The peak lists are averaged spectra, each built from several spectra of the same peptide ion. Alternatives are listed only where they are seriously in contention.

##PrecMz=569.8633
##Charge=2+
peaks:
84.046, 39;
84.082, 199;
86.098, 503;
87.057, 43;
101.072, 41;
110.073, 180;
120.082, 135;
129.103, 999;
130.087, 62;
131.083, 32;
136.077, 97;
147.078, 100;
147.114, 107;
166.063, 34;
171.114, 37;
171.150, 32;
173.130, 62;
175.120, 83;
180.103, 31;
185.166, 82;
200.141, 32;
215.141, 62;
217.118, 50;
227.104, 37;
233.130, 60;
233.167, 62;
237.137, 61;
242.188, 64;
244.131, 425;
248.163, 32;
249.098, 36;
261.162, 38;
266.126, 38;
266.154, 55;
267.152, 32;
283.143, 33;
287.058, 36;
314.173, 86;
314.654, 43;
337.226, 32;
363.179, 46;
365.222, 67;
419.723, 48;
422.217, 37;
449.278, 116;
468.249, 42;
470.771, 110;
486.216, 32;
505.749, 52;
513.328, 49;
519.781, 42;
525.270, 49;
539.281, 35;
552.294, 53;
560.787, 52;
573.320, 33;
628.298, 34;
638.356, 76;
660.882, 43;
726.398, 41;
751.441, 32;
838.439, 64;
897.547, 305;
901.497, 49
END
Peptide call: IKPNALELIK
Est. probability: 90%
Also possible: -
Modified residues: none | Theoretical neutral mass: 1137.7121 Da | Explained intensity: 48%
Fragment assignments:
84.046 imm. E-H2O
84.082 imm. K-NH3
86.098 imm. L/I
87.057 imm. N
129.103 y1-H2O
130.087 y1-NH3
147.114 y1
242.188 b2
283.143 int(PNA)
314.173 int(ALE)
449.278 y8++
513.328 y9++
525.270 int(PNALE)
638.356 int(PNALEL)
897.547 y8

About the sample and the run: The sample was prepared from Escherichia coli. The technique used to fragment the peptides was HCD.